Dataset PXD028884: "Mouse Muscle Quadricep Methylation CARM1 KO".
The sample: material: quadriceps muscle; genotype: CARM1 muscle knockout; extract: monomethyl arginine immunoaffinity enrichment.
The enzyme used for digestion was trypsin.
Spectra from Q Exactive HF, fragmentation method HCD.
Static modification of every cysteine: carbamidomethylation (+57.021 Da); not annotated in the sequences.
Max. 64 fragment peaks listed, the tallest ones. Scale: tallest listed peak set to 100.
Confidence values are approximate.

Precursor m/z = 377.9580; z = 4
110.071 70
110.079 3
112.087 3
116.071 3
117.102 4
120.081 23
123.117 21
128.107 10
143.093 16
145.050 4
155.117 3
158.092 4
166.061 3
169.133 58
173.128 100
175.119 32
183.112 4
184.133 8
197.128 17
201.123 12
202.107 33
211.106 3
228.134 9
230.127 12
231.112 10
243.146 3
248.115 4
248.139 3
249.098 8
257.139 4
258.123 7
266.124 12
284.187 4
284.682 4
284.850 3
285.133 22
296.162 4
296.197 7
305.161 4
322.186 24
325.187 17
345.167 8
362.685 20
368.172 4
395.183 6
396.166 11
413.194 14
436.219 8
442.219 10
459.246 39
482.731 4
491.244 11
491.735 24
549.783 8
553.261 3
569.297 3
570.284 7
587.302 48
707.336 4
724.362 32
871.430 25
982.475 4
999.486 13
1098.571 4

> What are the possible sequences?
LSLPVQFHQHFR (99%)

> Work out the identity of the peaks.
y1: 175.119
y2: 322.186
y3: 459.246
y3++: 230.127
y4: 587.302
y5: 724.362
y5++: 362.685
y6: 871.430
y6++: 436.219
y7: 999.486
y8++: 549.783
b2: 201.123
y1-NH3: 158.092
y2-NH3: 305.161
y3-NH3: 442.219
y4-H2O: 569.297
y5-NH3: 707.336
y7-NH3++: 491.735
b2-H2O: 183.112
b3-H2O: 296.197
a2: 173.128
internal PV-CO: 169.133
internal PV: 197.128
internal VQ: 228.134
internal FH-CO: 257.139
internal HQ: 266.124
internal FH: 285.133
internal PVQ: 325.187
internal QFH: 413.194
imm. H: 110.071
imm. R-NH3: 112.087
imm. F: 120.081